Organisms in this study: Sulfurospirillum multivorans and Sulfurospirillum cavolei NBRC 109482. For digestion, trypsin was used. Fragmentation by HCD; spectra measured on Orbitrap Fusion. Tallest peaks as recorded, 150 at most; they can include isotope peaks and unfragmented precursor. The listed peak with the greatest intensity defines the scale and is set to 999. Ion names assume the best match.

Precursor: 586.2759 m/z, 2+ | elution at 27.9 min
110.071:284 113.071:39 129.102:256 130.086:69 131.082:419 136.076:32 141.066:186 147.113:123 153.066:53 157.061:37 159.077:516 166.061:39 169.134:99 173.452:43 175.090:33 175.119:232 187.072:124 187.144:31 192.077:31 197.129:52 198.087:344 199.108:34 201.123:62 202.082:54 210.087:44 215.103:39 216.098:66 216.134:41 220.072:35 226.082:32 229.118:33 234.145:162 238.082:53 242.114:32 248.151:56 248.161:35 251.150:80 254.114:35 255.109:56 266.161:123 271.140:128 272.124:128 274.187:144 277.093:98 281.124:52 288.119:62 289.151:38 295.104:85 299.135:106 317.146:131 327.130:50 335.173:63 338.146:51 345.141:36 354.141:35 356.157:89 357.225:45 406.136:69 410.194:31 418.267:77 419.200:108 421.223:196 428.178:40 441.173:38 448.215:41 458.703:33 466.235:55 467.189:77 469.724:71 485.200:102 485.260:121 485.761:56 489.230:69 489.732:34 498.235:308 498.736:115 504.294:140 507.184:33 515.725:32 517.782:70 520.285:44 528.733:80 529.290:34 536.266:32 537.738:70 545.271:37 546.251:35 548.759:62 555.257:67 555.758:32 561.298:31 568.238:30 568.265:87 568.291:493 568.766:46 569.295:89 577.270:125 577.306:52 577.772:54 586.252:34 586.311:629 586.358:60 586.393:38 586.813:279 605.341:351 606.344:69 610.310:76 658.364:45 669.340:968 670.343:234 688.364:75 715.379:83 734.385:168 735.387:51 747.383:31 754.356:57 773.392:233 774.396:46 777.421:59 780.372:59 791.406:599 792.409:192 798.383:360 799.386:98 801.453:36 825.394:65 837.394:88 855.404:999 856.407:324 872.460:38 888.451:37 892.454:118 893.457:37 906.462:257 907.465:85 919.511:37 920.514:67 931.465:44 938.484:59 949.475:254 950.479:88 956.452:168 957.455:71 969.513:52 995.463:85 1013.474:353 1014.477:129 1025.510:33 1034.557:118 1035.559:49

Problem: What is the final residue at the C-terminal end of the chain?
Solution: Arginine, R.

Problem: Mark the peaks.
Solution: 175.12 y(1), 274.19 y(2), 421.22 y(3), 568.29 y(4), 669.34 y(5), 335.17 y(5) 2+, 798.38 y(6), 855.40 y(7), 956.45 y(8), 1013.47 y(9), 159.08 b(2), 216.10 b(3), 317.15 b(4), 357.23 y(3)-CH4SO, 504.29 y(4)-CH4SO, 605.34 y(5)-CH4SO, 734.39 y(6)-CH4SO, 780.37 y(6)-H2O, 791.41 y(7)-CH4SO, 837.39 y(7)-H2O, 419.20 y(7)-H2O 2+, 892.45 y(8)-CH4SO, 469.72 y(8)-H2O 2+, 949.48 y(9)-CH4SO, 995.46 y(9)-H2O, 498.24 y(9)-H2O 2+, 548.76 y(10)-H2O 2+, 141.07 b(2)-H2O, 198.09 b(3)-H2O, 299.14 b(4)-H2O, 356.16 b(5)-H2O, 485.20 b(6)-H2O, 131.08 a(2), 289.15 a(4), 577.27 precursor-H2O 2+, 187.07 int GE, 288.12 int TGE, 345.14 int GTGE, 498.74 y(9)-H2O 2+ iso1, 569.30 y(4) iso1, 577.77 precursor-H2O 2+ iso1, 606.34 y(5)-CH4SO iso1, 670.34 y(5) iso1, 735.39 y(6)-CH4SO iso1, 792.41 y(7)-CH4SO iso1, 799.39 y(6) iso1, 856.41 y(7) iso1, 893.46 y(8)-CH4SO iso1, 950.48 y(9)-CH4SO iso1, 957.46 y(8) iso1, 1014.48 y(9) iso1

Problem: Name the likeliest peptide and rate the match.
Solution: GTGTGETFM(+15.99)VR
Confidence: 99%
Also possible: none found

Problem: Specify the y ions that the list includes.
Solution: y1, y2, y3, y4, y5, y6, y7, y8 and y9.

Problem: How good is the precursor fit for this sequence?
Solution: Against the calculated m/z of 586.2742, the error is +2.8 ppm.